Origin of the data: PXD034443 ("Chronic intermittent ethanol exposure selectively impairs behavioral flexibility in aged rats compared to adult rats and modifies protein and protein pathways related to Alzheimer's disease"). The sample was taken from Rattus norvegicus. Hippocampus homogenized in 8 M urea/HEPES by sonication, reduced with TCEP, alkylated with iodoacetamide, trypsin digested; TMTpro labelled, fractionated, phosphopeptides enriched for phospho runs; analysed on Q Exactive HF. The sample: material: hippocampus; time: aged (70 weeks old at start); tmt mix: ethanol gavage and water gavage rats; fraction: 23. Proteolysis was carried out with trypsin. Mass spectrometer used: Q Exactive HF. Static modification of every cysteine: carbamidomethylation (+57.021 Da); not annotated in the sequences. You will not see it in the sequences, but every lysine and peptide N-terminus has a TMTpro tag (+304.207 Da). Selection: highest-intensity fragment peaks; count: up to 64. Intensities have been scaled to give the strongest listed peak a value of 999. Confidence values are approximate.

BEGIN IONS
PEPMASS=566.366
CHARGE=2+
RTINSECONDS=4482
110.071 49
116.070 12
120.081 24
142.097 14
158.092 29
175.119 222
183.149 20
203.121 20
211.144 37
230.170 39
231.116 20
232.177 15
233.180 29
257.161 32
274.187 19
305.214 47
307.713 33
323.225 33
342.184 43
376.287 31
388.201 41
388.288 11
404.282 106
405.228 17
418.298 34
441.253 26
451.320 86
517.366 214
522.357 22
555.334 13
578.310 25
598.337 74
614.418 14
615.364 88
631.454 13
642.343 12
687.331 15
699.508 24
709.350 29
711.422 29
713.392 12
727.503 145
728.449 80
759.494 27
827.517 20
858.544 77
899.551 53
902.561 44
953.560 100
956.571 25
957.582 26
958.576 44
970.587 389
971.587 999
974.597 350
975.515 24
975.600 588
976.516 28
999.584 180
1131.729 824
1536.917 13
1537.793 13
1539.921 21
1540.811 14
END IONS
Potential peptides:
- VLPIMVR	almost certain
Elemental formula: C46[13C]7H95N11[15N]2O11S; Share of listed intensity explained: 38%; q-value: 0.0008; Protein match: Ral GTPase-activating protein subunit alpha-1 (Ralgapa1, O55007); Taxon: Rattus norvegicus; Order not shown by the fragments: none
Ions assigned:
* 158.09 = y1-NH3
* 175.12 = y1
* 257.16 = y2-NH3
* 274.19 = y2
* 305.21 = cleaved tag
* 342.18 = internal PIM
* 376.29 = a1
* 388.20 = y3-NH3
* 404.28 = b1
* 405.23 = y3
* 441.25 = internal PIMV
* 517.37 = b2
* 598.34 = y5-NH3
* 614.42 = b3
* 615.36 = y5
* 699.51 = a4
* 711.42 = y6-NH3
* 727.50 = b4
* 728.45 = y6
* 858.54 = b5
* 1131.73 = p